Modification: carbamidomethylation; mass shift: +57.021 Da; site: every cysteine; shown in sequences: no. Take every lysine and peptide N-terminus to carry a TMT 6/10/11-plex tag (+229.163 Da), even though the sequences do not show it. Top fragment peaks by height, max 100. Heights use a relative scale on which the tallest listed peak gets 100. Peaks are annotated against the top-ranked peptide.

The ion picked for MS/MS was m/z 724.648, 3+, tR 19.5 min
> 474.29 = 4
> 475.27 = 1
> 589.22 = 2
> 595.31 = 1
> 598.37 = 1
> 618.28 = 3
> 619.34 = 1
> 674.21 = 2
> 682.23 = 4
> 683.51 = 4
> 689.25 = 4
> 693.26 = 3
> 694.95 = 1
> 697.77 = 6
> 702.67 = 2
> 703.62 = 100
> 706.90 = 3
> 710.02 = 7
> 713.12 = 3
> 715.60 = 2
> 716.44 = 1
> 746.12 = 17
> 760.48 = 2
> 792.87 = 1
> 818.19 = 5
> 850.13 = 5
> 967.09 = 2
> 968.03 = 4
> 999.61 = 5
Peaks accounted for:
474.29,b2
475.27,b2+i
682.23,y6
746.12,b11^2
999.61,b16^2
First choice: EDDRSWQGTADGGM[Oxidation]MDR, 0.45; alternatively EDDRSWQGTADGGMM[Oxidation]DR, 0.40

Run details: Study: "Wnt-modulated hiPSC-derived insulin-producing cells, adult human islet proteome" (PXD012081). Sample from Homo sapiens. Sample conditions: run type: fraction series; material: hiPSC-derived pancreatic endocrine cells and adult pancreatic islets (mixed in TMT pool); extract: basic pH reversed-phase peptide fraction. Digestion: trypsin. MS/MS on Orbitrap Fusion, fragmentation by CID. Fragment tolerance: 0.5 m/z.